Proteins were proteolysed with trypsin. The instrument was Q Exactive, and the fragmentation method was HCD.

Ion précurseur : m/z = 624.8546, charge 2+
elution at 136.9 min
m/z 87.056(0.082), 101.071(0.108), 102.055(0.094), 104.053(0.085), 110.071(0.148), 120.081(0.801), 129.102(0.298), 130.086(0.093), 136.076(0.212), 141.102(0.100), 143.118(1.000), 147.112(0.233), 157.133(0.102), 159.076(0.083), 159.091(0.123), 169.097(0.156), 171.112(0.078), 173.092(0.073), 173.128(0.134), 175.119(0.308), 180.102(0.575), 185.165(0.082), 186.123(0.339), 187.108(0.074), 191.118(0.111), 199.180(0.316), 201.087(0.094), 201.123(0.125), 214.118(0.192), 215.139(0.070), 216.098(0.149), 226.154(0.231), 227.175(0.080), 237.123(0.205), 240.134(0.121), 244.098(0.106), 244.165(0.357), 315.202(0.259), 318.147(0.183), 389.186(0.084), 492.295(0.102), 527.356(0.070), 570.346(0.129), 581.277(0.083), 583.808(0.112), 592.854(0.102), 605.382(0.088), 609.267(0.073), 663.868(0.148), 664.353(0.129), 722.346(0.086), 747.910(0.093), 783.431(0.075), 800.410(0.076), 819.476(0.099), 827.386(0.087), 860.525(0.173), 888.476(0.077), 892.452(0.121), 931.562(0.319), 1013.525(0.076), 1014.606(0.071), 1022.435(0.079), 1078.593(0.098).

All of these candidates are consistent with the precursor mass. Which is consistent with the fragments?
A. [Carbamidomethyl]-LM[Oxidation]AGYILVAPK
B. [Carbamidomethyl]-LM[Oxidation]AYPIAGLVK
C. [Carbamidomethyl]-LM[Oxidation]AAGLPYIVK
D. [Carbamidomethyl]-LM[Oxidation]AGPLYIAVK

A
Matches (b and y ions) = 12 for A, 8 for B, 7 for C and 7 for D.

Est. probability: 0.90
Interpreted peaks: Imm-M (104.053), y1-H2O (129.102), y1-NH3 (130.086), Imm-Y (136.076), a1 (143.118), y1 (147.112), b1 (171.112), y2-H2O (226.154), y2 (244.165), y3 (315.202), b2 (318.147), b3 (389.186), y5 (527.356), a5 (581.277), precursor-CH4SO²⁺ (592.854), b5 (609.267), b6 (722.346), y8 (860.525), y9 (931.562), y10 (1078.593)